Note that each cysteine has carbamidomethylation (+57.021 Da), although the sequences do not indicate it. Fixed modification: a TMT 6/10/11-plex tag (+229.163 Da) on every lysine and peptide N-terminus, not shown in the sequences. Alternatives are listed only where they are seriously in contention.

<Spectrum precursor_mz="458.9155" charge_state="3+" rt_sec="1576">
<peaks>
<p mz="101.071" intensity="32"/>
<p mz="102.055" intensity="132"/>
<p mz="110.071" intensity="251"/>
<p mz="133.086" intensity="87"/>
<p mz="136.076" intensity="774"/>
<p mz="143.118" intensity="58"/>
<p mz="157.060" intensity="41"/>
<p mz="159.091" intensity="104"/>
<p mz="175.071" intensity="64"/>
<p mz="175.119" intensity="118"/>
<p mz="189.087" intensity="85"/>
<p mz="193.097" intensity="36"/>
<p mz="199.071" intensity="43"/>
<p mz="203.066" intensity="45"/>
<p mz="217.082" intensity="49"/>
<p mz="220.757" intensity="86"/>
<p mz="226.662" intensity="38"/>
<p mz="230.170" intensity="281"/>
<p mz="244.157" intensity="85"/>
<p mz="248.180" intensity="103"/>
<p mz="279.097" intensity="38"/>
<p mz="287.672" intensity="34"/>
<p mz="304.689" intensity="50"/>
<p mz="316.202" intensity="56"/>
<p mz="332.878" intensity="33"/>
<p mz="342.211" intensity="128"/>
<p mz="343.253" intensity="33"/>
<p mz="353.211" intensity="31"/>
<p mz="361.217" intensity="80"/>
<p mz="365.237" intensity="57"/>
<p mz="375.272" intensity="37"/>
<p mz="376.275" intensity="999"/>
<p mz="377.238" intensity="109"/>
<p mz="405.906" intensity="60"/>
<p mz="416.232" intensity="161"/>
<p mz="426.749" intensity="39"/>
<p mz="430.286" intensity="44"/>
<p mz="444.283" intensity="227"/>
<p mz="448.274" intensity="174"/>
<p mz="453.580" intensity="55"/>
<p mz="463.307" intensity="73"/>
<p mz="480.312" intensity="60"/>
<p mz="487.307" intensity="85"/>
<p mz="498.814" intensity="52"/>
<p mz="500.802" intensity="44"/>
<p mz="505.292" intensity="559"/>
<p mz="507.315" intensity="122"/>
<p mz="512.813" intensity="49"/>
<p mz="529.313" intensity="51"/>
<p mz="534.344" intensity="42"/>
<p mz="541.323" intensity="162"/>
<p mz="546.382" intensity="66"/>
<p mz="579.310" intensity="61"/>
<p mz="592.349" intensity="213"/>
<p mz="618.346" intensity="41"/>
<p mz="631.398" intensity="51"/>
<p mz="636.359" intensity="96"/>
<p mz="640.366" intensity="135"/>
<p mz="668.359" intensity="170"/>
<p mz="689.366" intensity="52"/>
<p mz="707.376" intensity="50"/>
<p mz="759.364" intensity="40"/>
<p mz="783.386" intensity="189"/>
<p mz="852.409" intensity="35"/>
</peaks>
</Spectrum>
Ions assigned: 376.28 y(1), 592.35 y(3), 707.38 y(4), 377.24 b(1), 448.27 b(2), 505.29 b(3), 668.36 b(4), 783.39 b(5), 487.31 y(2)-H2O, 244.16 y(2)-H2O++, 287.67 y(3)-H2O++, 689.37 y(4)-H2O, 852.41 b(6)-H2O, 640.37 a(4), 175.07 int DS-CO, 189.09 int SE-CO, 199.07 int SE-H2O, 203.07 int DS, 217.08 int SE, 279.10 int YD, 102.06 immonium E, 136.08 immonium Y, 230.17 tag ion
Rank 1: FAGYDSEK, probability 99%
PTMs: only the fixed ones
Chemical formula: C57[13C]8H97N11[15N]2O19
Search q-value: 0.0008
Protein: Phenylalanine--tRNA ligase alpha subunit (pheS, A0ABX6NIE3)
Species: Oceanidesulfovibrio marinus
Order not shown by the fragments: S6-E7

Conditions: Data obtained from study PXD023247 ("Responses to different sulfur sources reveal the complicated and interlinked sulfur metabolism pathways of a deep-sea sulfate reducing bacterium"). Sample source (organism): Oceanidesulfovibrio marinus. Sample details: run type: fraction series; strain: CS1; material: cells. The proteins had been digested by trypsin. Spectra were recorded on Q Exactive Plus using HCD fragmentation.